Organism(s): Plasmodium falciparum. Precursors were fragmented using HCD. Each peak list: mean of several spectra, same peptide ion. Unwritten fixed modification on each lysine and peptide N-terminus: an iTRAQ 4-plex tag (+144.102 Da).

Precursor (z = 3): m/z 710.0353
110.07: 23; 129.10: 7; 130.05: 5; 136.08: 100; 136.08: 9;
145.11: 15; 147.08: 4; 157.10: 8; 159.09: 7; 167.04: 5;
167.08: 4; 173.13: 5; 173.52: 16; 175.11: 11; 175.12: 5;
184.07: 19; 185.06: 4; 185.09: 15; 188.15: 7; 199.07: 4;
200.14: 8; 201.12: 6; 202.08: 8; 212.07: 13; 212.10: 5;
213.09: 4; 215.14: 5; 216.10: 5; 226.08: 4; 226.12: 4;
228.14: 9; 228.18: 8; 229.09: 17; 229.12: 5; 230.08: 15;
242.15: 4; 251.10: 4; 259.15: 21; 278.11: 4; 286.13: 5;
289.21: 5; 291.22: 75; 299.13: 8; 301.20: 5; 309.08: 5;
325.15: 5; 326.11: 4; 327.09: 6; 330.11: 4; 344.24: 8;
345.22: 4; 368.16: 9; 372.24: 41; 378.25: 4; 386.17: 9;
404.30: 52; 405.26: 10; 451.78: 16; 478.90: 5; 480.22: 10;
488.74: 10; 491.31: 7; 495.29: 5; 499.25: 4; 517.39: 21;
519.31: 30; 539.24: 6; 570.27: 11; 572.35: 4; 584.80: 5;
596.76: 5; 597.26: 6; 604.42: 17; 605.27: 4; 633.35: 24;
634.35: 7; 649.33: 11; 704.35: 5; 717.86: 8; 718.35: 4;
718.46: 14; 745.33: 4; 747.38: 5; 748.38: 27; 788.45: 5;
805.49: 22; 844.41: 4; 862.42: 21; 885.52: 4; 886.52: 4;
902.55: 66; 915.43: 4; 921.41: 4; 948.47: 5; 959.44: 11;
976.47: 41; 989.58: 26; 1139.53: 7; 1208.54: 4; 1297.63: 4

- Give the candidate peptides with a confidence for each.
  NIFNDNNYSPSNSLLK
P(correct): 99%

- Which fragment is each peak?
  136.08 → immonium Y
291.22 → y1
902.55 → y7
404.30 → y2
372.24 → b2
976.47 → b7
519.31 → b3
748.38 → b5
989.58 → y8
633.35 → b4
805.49 → y6
862.42 → b6
259.15 → b1
517.39 → y3
184.07 → int. SN-H2O
229.09 → int. NN
604.42 → y4
451.78 → y7 2+
185.09 → int. SP
230.08 → int. ND
145.11 → cleaved tag
718.46 → y5
959.44 → b7-NH3
386.17 → int. SPSN
344.24 → a2
157.10 → int. SP-CO
202.08 → int. SN
299.13 → int. PSN
634.35 → b4 M+1
491.31 → a3
1139.53 → b8
201.12 → int. SL
948.47 → a7
173.13 → int. SL-CO
495.29 → y8 2+
278.11 → int. NY
167.08 → int. SP-H2O
844.41 → b6-H2O
499.25 → int. PSNSL
251.10 → int. YS
885.52 → y7-NH3